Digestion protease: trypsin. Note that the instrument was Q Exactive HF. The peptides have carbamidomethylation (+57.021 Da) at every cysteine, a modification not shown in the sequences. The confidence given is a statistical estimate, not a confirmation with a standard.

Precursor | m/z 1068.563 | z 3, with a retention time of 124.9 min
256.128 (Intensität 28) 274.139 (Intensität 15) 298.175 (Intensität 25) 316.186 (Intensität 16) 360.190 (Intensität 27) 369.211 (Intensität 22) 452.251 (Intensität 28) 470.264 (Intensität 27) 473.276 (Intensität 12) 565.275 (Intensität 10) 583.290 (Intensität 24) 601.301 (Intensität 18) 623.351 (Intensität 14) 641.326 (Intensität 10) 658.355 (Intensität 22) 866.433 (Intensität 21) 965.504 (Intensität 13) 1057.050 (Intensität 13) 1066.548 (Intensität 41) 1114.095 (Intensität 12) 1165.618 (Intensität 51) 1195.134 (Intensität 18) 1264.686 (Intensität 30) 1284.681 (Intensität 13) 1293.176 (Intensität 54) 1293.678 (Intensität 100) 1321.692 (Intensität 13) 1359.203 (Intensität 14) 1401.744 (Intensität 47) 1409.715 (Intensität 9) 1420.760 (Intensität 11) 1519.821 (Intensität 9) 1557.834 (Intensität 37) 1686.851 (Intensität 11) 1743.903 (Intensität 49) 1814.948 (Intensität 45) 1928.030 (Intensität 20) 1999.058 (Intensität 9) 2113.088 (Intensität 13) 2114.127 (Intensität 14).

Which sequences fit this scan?
TLTATMPVYLNALAGEGVHVVTVNEYLATR, 0.99

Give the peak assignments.
- 256.128: internal TAT-H2O
- 274.139: internal TAT
- 298.175: b(3)-H2O
- 316.186: b(3)
- 360.190: internal PVY
- 369.211: b(4)-H2O
- 470.264: b(5)-H2O
- 473.276: internal PVYL
- 601.301: b(6)-H2O
- 623.351: y(5)
- 658.355: internal PVYLNA
- 866.433: y(7)
- 965.504: y(8)
- 1057.050: y(20)^2+
- 1066.548: y(9)
- 1165.618: y(10)
- 1195.134: y(22)^2+
- 1264.686: y(11)
- 1284.681: y(24)-NH3^2+
- 1293.176: y(24)^2+
- 1293.678: y(24)^2+ 13C
- 1401.744: y(12)
- 1557.834: y(14)
- 1743.903: y(16)
- 1814.948: y(17)
- 1928.030: y(18)
- 1999.058: y(19)
- 2113.088: y(20)

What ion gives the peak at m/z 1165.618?
The annotation at m/z 1165.618 is y(10), which stands for the last 10 residues (VTVNEYLATR), charge 1+.

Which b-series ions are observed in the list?
b3.

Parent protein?
Protein translocase subunit SecA (secA, Q8DSF0), residues 107 to 136.

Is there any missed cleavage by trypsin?
Count: 0.